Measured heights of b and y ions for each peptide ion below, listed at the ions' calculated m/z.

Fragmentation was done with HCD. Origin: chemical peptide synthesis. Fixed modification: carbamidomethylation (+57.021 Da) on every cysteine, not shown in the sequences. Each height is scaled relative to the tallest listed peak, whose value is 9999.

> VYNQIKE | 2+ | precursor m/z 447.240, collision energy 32
794.404: 7997 <y6>
631.341: 9999 <y5>
618.325: 200 <b5>
517.298: 1300 <y4>
505.241: 800 <b4>
397.706: 200 <y6++>
389.239: 3300 <y3>
377.182: 600 <b3>
276.155: 7797 <y2>
263.139: 2700 <b2>
148.060: 1400 <y1>

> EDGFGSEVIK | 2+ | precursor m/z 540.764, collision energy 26
951.478: 500 <y9>
836.451: 2500 <y8>
779.430: 900 <y7>
632.361: 9999 <y6>
575.340: 1400 <y5>
488.308: 600 <y4>
418.729: 200 <y8++>
390.219: 800 <y7++>
359.265: 500 <y3>
302.098: 400 <b3>
260.197: 1500 <y2>
245.077: 900 <b2>
147.113: 1899 <y1>

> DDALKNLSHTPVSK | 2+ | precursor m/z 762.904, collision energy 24
1110.627: 2600 <y10>
1095.543: 6201 <b10>
994.495: 2600 <b9>
982.532: 6401 <y9>
770.404: 2800 <b7>
755.405: 4399 <y7>
705.391: 5600 <y13++>
689.852: 3000 <b13++>
657.320: 2400 <b6>
647.878: 8998 <y12++>
646.336: 2400 <b12++>
555.817: 3798 <y10++>
531.314: 3999 <y5>
430.266: 9999 <y4>
415.182: 5400 <b4>
302.098: 7997 <b3>
234.145: 3000 <y2>
147.113: 2600 <y1>

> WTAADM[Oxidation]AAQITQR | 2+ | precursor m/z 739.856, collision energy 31
1292.626: 1800 <y12>
1191.579: 7201 <y11>
1120.542: 5600 <y10>
1075.488: 400 <b10>
1049.504: 5800 <y9>
962.404: 400 <b9>
934.477: 3798 <y8>
787.442: 8900 <y7>
763.308: 300 <b7>
716.405: 9999 <y6>
646.817: 400 <y12++>
645.368: 7402 <y5>
596.293: 900 <y11++>
560.774: 600 <y10++>
545.235: 1000 <b5>
525.256: 500 <y9++>
517.309: 4799 <y4>
467.742: 700 <y8++>
430.208: 700 <b4>
404.225: 8598 <y3>
359.171: 1800 <b3>
303.178: 2600 <y2>
288.134: 4499 <b2>
175.119: 3401 <y1>

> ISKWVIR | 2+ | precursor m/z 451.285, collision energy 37
788.478: 4599 <y6>
701.446: 2300 <y5>
614.366: 200 <b5>
573.351: 9999 <y4>
515.298: 200 <b4>
394.742: 500 <y6++>
387.271: 2800 <y3>
351.227: 600 <y5++>
288.203: 900 <y2>
201.123: 400 <b2>
175.119: 2300 <y1>

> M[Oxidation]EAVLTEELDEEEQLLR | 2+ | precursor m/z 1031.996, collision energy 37
1786.907: 300 <y15>
1715.870: 700 <y14>
1616.801: 2600 <y13>
1503.717: 3200 <y12>
1402.670: 1700 <y11>
1273.627: 1899 <y10>
1144.584: 1600 <y9>
1031.500: 1999 <y8>
916.473: 3300 <y7>
787.431: 1200 <y6>
658.388: 1400 <y5>
560.275: 200 <b5>
529.346: 1300 <y4>
447.191: 1600 <b4>
401.287: 500 <y3>
348.122: 9999 <b3>
288.203: 600 <y2>
277.085: 7099 <b2>
175.119: 1899 <y1>

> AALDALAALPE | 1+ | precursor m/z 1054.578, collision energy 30
810.472: 700 <b9>
697.388: 6801 <b8>
626.351: 9999 <b7>
555.314: 5000 <b6>
442.230: 5097 <b5>
371.193: 3899 <b4>
256.166: 2099 <b3>
245.113: 1899 <y2>
143.081: 200 <b2>

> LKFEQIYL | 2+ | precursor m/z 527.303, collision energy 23
940.514: 400 <y7>
922.503: 4699 <b7>
812.419: 500 <y6>
759.440: 9999 <b6>
646.356: 1600 <b5>
536.308: 300 <y4>
461.755: 1100 <b7++>
408.249: 400 <y3>
389.255: 200 <b3>
380.224: 700 <b6++>
323.682: 200 <b5++>
295.165: 5698 <y2>
242.186: 900 <b2>
132.102: 3100 <y1>

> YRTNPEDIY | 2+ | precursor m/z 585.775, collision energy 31
989.469: 1700 <b8>
876.385: 9999 <b7>
761.358: 1000 <b6>
636.288: 200 <y5>
535.262: 2400 <b4>
495.238: 200 <b8++>
438.696: 1200 <b7++>
381.182: 400 <b6++>
320.172: 200 <b2>
316.661: 300 <b5++>
295.165: 600 <y2>
182.081: 2600 <y1>

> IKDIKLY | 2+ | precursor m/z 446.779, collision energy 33
779.466: 6401 <y6>
711.476: 1200 <b6>
651.371: 8300 <y5>
598.392: 4199 <b5>
536.344: 2300 <y4>
470.297: 9999 <b4>
423.260: 4599 <y3>
390.237: 8998 <y6++>
357.213: 5600 <b3>
356.242: 700 <b6++>
299.700: 500 <b5++>
295.165: 1800 <y2>
242.186: 4099 <b2>
182.081: 7797 <y1>

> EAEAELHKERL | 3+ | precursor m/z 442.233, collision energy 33
995.563: 800 <y8>
924.526: 700 <y7>
795.484: 1999 <y6>
682.399: 5200 <y5>
598.325: 3200 <y10++>
562.807: 4199 <y9++>
545.341: 5800 <y4>
498.285: 9999 <y8++>
462.767: 1300 <y7++>
417.246: 2600 <y3>
401.167: 600 <b4>
398.245: 3401 <y6++>
341.703: 6201 <y5++>
330.130: 1300 <b3>
288.203: 1400 <y2>
201.087: 5400 <b2>

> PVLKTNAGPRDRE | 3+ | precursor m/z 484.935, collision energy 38
729.364: 400 <y6>
678.373: 4299 <y12++>
628.839: 9999 <y11++>
572.297: 4399 <y10++>
508.249: 3100 <y9++>
457.726: 500 <y8++>
365.186: 400 <y6++>
304.162: 1500 <y2>
197.128: 3200 <b2>
148.060: 1899 <y1>